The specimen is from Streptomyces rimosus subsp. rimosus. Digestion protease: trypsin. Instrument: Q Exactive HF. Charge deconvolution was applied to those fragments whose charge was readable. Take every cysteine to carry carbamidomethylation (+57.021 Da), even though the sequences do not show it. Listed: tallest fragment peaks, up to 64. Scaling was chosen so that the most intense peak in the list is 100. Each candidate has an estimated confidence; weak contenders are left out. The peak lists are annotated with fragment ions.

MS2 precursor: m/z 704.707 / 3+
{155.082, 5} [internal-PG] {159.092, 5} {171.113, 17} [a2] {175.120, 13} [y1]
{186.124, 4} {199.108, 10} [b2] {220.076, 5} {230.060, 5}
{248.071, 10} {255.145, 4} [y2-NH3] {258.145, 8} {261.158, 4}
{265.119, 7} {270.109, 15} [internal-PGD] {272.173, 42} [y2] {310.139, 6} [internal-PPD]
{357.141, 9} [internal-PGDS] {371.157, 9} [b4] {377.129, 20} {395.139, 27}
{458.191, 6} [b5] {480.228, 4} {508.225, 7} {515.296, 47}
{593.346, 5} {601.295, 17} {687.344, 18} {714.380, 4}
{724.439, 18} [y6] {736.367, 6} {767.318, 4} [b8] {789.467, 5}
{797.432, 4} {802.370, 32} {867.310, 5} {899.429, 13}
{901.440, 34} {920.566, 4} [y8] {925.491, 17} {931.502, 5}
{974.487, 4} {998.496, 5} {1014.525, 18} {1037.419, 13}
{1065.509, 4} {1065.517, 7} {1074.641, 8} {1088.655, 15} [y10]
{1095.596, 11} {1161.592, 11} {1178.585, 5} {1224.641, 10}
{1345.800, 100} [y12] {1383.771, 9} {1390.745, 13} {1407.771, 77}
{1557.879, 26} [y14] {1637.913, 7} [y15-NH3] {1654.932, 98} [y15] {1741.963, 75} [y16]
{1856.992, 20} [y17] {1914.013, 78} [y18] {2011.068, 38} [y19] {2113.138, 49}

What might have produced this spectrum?
TPGDSPPDTRPAPVPLLEPR
Estimated probability: 99%

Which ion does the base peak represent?
m/z 1345.800 represents y12, namely the last 12 residues (TRPAPVPLLEPR), charge 1+.